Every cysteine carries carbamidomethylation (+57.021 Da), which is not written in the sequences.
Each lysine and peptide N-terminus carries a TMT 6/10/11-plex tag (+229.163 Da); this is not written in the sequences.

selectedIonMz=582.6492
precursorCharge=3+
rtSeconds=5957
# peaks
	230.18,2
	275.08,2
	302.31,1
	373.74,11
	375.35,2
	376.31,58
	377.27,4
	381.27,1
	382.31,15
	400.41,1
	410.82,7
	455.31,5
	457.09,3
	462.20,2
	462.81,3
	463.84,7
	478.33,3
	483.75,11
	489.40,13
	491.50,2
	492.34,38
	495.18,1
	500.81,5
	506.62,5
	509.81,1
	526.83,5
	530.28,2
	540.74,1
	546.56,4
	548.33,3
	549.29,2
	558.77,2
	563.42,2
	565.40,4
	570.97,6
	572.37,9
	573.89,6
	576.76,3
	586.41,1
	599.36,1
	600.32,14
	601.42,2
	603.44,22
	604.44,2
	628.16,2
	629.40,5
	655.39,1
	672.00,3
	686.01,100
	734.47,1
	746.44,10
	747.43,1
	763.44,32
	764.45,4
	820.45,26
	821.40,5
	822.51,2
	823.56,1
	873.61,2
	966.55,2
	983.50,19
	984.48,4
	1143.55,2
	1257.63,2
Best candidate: GEALYGYCNLK [0.99]
Modified residues: only the fixed ones
Chemical formula: C73[13C]8H126N16[15N]2O22S
Theoretical neutral mass: 1744.9224 Da
Precursor error: +1.9 ppm
Cleavages seen: 5 of 10
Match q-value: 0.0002
Protein match: Zinc finger CCCH-type antiviral protein 1-like (ZC3HAV1L, Q96H79)
Observed mass: 1744.926 Da
Residues the ladder does not order: G1-L4, Y5-G6, Y7-C8
Peak assignments:
686.01,b10 2+
376.31,y1
492.34,y6 2+ or b7 2+
763.44,y4 or b5
820.45,b6
603.44,y3
983.50,y6 or b7
382.31,b5 2+ or y4 2+
600.32,b4
489.40,y2
746.44,y4-NH3
572.37,b8 2+ or a4
410.82,b6 2+
463.84,y5 2+
573.89,y7 2+
629.40,b9 2+
821.40,b6 M+1
377.27,y1 M+1
576.76,p-H2O 3+
1143.55,b8
1257.63,b9
604.44,y3 M+1
601.42,b4 M+1
747.43,y4-NH3 M+1

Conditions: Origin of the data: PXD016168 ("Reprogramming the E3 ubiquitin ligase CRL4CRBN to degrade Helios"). The sample comes from Homo sapiens. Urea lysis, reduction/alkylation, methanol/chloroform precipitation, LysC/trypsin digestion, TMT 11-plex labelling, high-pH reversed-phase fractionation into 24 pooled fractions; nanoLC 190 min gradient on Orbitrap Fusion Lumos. Sample details: run type: fraction series; strain: Jurkat; material: cells; health: T-cell acute lymphoblastic leukemia cell line; time: 4 hours; tmt channels: vehicle (DMSO) x3, ALV1 1 µM, ALV2 1 µM; fraction: 7. Proteins were proteolysed with trypsin. Spectra were recorded on Orbitrap Fusion Lumos using CID fragmentation. Fragment masses are of low resolution, good to about 0.5 m/z.